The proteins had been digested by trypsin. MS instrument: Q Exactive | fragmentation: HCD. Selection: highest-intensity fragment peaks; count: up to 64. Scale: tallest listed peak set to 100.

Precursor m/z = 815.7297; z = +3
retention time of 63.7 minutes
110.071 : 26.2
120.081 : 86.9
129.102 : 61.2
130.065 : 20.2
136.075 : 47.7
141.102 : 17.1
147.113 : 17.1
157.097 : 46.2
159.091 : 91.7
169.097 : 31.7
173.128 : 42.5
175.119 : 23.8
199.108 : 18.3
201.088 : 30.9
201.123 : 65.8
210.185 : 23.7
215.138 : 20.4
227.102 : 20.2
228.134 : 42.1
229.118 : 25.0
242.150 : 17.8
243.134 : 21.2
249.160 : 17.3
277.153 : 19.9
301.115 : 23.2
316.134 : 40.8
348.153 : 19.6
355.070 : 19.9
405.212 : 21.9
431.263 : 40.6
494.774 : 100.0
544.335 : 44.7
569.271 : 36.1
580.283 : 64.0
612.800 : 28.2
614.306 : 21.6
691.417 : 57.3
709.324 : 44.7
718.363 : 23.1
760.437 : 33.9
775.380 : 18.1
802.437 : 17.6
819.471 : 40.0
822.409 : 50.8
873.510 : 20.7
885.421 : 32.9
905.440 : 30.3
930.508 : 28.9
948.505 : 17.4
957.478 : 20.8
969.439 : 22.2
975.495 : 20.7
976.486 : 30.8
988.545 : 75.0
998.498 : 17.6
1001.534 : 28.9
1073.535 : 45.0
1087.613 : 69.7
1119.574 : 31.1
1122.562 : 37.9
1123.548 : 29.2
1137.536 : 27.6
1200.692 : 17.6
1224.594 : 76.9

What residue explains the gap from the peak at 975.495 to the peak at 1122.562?
The distance between the peaks is 147.067, which fits the residue mass of phenylalanine (F), 147.068.

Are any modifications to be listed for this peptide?
Yes. Mods: oxidation on M13.

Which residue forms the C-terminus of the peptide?
That is arginine (R).

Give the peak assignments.
y1 175.119
y5 580.283
y6 709.324
y7 822.409
y8 969.439
y10 1137.536
y10++ 569.271
b2 229.118
b6 775.380
b8 975.495
b9 1122.562
y9-CH4SO 976.486
y10-CH4SO 1073.535
b8-H2O 957.478
a2 201.123
int PAM(+15.99) 316.134
imm. H 110.071
imm. F 120.081
imm. Y 136.075
imm. W 159.091

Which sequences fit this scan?
DIVYFHSLFWPAM(+15.99)LEGSNFR
Reliability: 99%